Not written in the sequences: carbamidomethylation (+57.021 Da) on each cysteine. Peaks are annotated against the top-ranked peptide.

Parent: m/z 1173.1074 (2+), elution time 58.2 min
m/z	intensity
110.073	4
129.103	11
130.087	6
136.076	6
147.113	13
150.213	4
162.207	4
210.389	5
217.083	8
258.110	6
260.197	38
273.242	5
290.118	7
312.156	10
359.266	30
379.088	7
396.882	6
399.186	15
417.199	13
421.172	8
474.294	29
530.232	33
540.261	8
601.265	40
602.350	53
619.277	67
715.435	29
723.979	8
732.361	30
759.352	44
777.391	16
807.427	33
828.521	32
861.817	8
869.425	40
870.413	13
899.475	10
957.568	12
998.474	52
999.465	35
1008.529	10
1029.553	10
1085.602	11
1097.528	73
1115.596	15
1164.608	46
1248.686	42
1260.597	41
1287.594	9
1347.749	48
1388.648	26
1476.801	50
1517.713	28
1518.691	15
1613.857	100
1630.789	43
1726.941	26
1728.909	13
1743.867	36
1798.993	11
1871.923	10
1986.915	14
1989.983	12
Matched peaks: {"y1 +K": 147.113, "y2 +L": 260.197, "y3 +V": 359.266, "y4 +D": 474.294, "y5 +Q": 602.350, "y6 +I": 715.435, "y7 +L": 828.521, "y8 +E": 957.568, "y10 +YQ": 1248.686, "y11 +V": 1347.749, "y12 +E": 1476.801, "y13 +H": 1613.857, "y13++": 807.427, "y14 +I": 1726.941, "y17++ +SMA": 1008.529, "y19++ +TL": 1115.596, "b2 +DT": 217.083, "b4 +LS": 417.199, "b6 +MA": 619.277, "b7 +I": 732.361, "b8 +H": 869.425, "b9 +E": 998.474, "b10 +V": 1097.528, "b11 +Y": 1260.597, "b12 +Q": 1388.648, "b13 +E": 1517.713, "b13++": 759.352, "b14 +L": 1630.789, "b15 +I": 1743.867, "b16 +Q": 1871.923, "y1-H2O": 129.103, "y1-NH3": 130.087, "b3-H2O": 312.156, "b4-H2O": 399.186, "b5-H2O": 530.232, "b6-H2O": 601.265, "b10-H2O++": 540.261, "prec-NH3++": 1164.608, "internal QE": 258.110, "internal SMA": 290.118, "internal YQE": 421.172, "H immonium": 110.073, "Y immonium": 136.076}
Candidates, best first:
* DTLSMAIHEVYQELIQDVLK [almost certain]
PTMs: none; Molecular formula: C104H169N25O34S; Share of listed intensity explained: 85%; Taxon: Homo sapiens; Neutral mass: 2344.200 Da

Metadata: In terms of species, the sample is from Homo sapiens. Digestion: trypsin. Which fragmentation method? HCD.